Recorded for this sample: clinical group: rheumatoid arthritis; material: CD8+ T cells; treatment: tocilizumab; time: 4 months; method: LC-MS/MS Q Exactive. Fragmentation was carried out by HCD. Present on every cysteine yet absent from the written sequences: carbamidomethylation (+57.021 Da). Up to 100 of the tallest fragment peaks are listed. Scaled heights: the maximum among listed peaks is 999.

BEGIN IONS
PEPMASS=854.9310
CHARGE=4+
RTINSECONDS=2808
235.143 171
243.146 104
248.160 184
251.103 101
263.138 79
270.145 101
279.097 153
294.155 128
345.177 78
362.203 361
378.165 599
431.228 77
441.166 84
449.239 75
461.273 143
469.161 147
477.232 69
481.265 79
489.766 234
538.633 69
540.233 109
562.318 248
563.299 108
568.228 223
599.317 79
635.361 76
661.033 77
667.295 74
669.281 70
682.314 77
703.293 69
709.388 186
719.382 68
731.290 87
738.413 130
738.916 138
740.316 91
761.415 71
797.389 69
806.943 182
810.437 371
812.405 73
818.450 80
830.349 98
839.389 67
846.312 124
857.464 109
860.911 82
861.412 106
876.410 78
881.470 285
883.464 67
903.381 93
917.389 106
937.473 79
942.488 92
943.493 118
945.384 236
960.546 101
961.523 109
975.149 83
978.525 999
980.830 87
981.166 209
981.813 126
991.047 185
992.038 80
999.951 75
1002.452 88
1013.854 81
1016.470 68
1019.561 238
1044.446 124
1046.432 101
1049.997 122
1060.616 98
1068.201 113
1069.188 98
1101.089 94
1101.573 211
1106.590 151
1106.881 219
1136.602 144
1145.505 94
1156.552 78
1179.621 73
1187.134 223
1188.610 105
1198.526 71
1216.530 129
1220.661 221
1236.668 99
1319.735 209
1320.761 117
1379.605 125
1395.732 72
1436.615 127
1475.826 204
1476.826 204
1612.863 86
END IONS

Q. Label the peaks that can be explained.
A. 235.143 [internal YV-CO]; 243.146 [internal NK]; 248.160 [y2]; 251.103 [internal DY-CO]; 263.138 [internal YV]; 270.145 [internal PAT]; 279.097 [internal DY]; 294.155 [internal GHV]; 345.177 [y3-NH3]; 362.203 [y3]; 378.165 [b3]; 449.239 [a4]; 461.273 [y4]; 469.161 [internal NCGH]; 477.232 [b4]; 489.766 [y9++]; 562.318 [y5]; 661.033 [y19+++]; 709.388 [y6]; 738.413 [y14++]; 738.916 [y14++ isotope]; 806.943 [y15++]; 810.437 [y7]; 857.464 [y16++]; 881.470 [y8]; 917.389 [a8]; 945.384 [b8]; 978.525 [y9]; 980.830 [y28+++]; 981.166 [y28+++ isotope]; 991.047 [y19++]; 999.951 [b19++]; 1013.854 [y29+++]; 1019.561 [y20++]; 1044.446 [b9]; 1068.201 [y30+++]; 1101.089 [y21++]; 1136.602 [y22++]; 1145.505 [b10]; 1187.134 [y23++]; 1198.526 [b11-H2O]; 1216.530 [b11]; 1220.661 [y11]; 1236.668 [y24++]; 1319.735 [y12]; 1379.605 [b12]; 1436.615 [b13]; 1475.826 [y14]; 1476.826 [y14 isotope]; 1612.863 [y15]

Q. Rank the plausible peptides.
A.
1) VDYVNCGHVTAYGPGLTHGVVNKPATFTVNTK | near certain, 99%

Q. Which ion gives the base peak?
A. The m/z 978.525 peak is y9, meaning the last 9 residues (PATFTVNTK), charge 1+.

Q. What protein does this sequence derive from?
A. Filamin-A (FLNA, P21333), residues 1860 to 1891.